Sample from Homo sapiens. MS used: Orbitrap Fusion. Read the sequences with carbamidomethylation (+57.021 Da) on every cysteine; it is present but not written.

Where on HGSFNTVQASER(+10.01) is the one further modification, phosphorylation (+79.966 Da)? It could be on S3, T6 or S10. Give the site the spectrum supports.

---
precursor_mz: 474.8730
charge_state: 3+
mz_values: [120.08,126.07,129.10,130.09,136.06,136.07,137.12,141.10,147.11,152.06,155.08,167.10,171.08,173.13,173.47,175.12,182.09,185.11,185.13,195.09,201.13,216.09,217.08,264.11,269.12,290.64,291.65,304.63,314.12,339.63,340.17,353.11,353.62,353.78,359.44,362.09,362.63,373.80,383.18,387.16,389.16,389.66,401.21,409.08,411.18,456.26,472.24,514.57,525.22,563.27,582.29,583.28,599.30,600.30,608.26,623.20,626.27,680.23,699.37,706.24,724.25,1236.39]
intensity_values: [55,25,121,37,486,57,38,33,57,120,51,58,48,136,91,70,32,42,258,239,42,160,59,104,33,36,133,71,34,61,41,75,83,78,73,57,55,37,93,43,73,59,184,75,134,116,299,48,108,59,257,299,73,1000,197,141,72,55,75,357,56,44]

S3 bears the modification, and the peptide is HGS(+79.97)FNTVQASER(+10.01). The ion evidence from b3 at 362.09 and b5 at 623.20 matches a modified S3 and not a modification on T6. S3 accounts for y3 at 401.21, y4 at 472.24 and y5 at 600.30, which S10 cannot do.

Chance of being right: 0.99
Peak annotations:
mz,ion
600.30,y5
706.24,b6-H2O
583.28,y5-NH3
472.24,y4
185.13,y1
582.29,y5-H2O
195.09,b2
401.21,y3
623.20,b5
173.13,int(TV-CO)
411.18,b4-H3PO4
291.65,y5-H2O(2+)
525.22,b5-H3PO4
264.11,b3-H3PO4
353.62,b6-H2O(2+)
699.37,y6
626.27,b6-H3PO4
217.08,int(SE)
362.09,b3
724.25,b6
120.08,imm(F)
362.63,b6(2+)
201.13,int(TV)